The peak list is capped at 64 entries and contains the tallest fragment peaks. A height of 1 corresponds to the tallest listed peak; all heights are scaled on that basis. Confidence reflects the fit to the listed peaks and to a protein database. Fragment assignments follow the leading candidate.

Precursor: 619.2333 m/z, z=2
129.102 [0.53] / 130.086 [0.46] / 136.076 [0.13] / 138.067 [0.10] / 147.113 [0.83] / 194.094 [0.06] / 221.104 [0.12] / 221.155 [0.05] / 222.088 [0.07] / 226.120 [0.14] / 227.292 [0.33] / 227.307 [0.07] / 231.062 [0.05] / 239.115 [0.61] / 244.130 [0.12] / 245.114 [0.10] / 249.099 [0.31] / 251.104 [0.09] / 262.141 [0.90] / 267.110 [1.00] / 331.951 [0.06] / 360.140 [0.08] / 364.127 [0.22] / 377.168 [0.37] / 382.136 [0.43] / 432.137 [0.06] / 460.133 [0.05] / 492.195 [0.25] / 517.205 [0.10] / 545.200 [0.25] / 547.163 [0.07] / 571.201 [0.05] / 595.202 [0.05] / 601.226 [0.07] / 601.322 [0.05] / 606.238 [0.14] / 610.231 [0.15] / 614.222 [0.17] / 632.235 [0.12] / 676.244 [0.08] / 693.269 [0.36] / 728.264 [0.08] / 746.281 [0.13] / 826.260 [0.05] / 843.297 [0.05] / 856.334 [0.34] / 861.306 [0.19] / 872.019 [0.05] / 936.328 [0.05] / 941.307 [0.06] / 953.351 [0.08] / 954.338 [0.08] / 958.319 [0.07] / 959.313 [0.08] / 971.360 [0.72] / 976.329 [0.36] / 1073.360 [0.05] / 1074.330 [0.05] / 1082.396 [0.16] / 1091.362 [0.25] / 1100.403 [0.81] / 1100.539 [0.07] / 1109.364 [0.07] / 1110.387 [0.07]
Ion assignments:
147.113: y1 +K
262.141: y2 +D
377.168: y3 +D
492.195: y4 +D
606.238: y5 +N
693.269: y6 +S
856.334: y7 +Y
971.360: y8 +D
1100.403: y9 +E
267.110: b2 +HE
382.136: b3 +D
545.200: b4 +Y
632.235: b5 +S
746.281: b6 +N
861.306: b7 +D
976.329: b8 +D
1091.362: b9 +D
129.102: y1-H2O
130.086: y1-NH3
244.130: y2-H2O
245.114: y2-NH3
360.140: y3-NH3
676.244: y6-NH3
953.351: y8-H2O
954.338: y8-NH3
1082.396: y9-H2O
249.099: b2-H2O
364.127: b3-H2O
614.222: b5-H2O
728.264: b6-H2O
843.297: b7-H2O
958.319: b8-H2O
959.313: b8-NH3
1074.330: b9-NH3
239.115: a2
517.205: a4
610.231: p-H2O++
231.062: internal DD
251.104: internal YS
432.137: internal SNDD
460.133: internal NDDD
136.076: Y immonium
Proposed peptides: {"HEDYSNDDDK": "99%"}
Precursor mass error: -0.8 ppm | Explained intensity: 87% | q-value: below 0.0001 | Measured neutral mass: 1236.452 Da | Stretches of unproven order: none

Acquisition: The specimen is from Arabidopsis thaliana. Sample conditions: strain: Col-0; material: seedlings, 7-day-old; extract: streptavidin pull-down of biotinylated proteins, on-bead trypsin digest. Digestion protease: trypsin. Run on Orbitrap Exploris 480, fragmented with HCD.